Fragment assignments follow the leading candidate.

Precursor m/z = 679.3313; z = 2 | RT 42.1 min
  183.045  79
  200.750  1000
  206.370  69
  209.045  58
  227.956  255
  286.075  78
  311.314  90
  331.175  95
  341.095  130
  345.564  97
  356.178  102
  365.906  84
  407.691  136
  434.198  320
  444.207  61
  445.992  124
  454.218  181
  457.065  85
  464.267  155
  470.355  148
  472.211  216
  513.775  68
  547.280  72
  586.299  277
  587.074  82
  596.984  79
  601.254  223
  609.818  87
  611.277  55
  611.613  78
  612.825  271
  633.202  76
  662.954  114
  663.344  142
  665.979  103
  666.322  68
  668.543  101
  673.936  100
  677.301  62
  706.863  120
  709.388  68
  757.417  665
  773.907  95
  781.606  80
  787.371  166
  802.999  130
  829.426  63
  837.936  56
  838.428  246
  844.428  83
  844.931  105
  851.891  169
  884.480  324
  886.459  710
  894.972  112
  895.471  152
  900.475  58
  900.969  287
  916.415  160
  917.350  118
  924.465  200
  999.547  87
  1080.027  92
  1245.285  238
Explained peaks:
| m/z | ion |
|---|---|
| 434.198 | y4 |
| 547.280 | y5 +I |
| 757.417 | y7 +PL |
| 886.459 | y8 +Q[Deamidated] |
| 999.547 | y9 +I |
| 586.299 | y11^2+ +N[Deamidated]G |
| 924.465 | b9 |
Best match: DAN[Deamidated]GIQ[Deamidated]PLIGSDR
Chance of being right: 98%
Modifications: deamidation on N3 and deamidation on Q6
Elemental formula: C56H92N16O23
Theoretical neutral mass: 1356.6521 Da
Error: -3.0 ppm
Bonds covered: 6 of 12
From protein: 30K protein 24 (101735775, H9B457)
Location: 163-175
Species: Bombyx mori
Precursor neutral mass: 1356.648 Da

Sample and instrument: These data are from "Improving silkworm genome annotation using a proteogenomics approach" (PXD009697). Sample organism: Bombyx mori. Proteins extracted, separated by SDS-PAGE, in-gel digested; peptides analysed by shotgun nanoflow LC-MS/MS on an Ettan MDLC system coupled to an LTQ-Orbitrap. Proteolysis was carried out with trypsin. For these measurements the instrument was LTQ Orbitrap.